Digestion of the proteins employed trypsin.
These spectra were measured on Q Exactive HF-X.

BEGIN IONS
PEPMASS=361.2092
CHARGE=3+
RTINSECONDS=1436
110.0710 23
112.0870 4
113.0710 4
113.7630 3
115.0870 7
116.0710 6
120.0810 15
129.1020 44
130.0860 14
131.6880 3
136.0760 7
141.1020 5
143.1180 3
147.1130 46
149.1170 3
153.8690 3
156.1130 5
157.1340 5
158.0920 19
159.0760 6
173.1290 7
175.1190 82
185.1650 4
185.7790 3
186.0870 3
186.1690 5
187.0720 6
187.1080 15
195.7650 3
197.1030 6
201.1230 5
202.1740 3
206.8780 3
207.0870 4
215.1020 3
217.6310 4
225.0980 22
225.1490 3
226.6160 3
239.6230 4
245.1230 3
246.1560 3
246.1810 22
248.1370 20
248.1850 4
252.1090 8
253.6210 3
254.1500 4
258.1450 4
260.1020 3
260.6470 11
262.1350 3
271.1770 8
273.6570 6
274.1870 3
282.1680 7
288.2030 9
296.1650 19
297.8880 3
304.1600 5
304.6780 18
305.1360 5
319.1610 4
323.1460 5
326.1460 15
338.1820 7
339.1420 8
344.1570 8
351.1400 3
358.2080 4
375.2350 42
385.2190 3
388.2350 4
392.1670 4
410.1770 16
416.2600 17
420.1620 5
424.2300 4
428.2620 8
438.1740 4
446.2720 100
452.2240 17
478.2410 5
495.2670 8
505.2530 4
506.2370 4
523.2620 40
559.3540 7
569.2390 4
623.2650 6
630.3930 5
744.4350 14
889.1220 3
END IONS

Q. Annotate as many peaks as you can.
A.
y1 +R: 175.12
y2 +L: 288.20
y3 +S: 375.24
y4 +A: 446.27
y5 +I: 559.35
y6 +A: 630.39
y7 +N: 744.44
b2 +LS: 201.12
b3 +H: 338.18
b4 +N: 452.22
b4^2: 226.62
b5 +A: 523.26
b5^2: 262.14
y1-NH3: 158.09
y2-NH3: 271.18
y3-NH3: 358.21
y4-H2O: 428.26
b5-H2O: 505.25
b5-NH3: 506.24
b5-NH3^2: 253.62
a2: 173.13
a4: 424.23
a5: 495.27
int(AS): 159.08
int(NA): 186.09
int(SH-CO): 197.10
int(SH-H2O): 207.09
int(SH): 225.10
int(HN): 252.11
int(HNA): 323.15
int(SHN): 339.14
int(SHNA): 410.18
H immonium: 110.07
R-NH3 immonium: 112.09

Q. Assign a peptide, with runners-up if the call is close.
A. LSHNAIASLR
Reliability: 0.99

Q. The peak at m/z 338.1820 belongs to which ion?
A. m/z 338.1820 corresponds to b3, i.e. the first 3 residues (LSH), charge 1+.

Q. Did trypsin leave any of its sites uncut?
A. The peptide contains none.